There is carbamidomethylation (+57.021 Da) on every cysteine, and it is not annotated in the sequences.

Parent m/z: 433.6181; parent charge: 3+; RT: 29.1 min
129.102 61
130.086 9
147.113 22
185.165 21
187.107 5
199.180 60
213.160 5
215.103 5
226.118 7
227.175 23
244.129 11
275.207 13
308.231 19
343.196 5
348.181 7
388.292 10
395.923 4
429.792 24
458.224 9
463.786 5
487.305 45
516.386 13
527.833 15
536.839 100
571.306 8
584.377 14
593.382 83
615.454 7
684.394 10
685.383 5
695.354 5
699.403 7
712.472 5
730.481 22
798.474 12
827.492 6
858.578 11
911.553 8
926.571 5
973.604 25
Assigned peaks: 129.102 (y1-H2O), 130.086 (y1-NH3), 147.113 (y1), 185.165 (int LV-CO), 187.107 (int VD-CO), 199.180 (a2), 213.160 (int LV), 215.103 (int VD), 227.175 (b2), 244.129 (int DK), 275.207 (y2), 308.231 (y5++), 343.196 (int VDK), 388.292 (y3), 395.923 (y10+++), 429.792 (y7++), 458.224 (int VDKD), 487.305 (y8++), 516.386 (y4), 527.833 (y9-H2O++), 536.839 (y9++), 584.377 (y10-H2O++), 593.382 (y10++), 615.454 (y5), 684.394 (b6), 712.472 (y6-H2O), 730.481 (y6), 858.578 (y7), 911.553 (b8), 973.604 (y8)
Peptide: ILVDKDVKIKK (confident, 99%)
Modifications: none
Calculated monoisotopic mass: 1297.8333 Da
Precursor mass error: -0.7 ppm
Intensity explained: 91%
Source protein: Fructose-1,6-bisphosphatase 1 (FBP1, P09467)
Residues: 195-205
Taxon: Homo sapiens
Order not shown by the fragments: none

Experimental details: The sample comes from Homo sapiens. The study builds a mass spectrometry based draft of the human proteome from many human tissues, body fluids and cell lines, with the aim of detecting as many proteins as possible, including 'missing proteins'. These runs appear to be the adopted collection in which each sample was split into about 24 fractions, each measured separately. Fragmentation by HCD.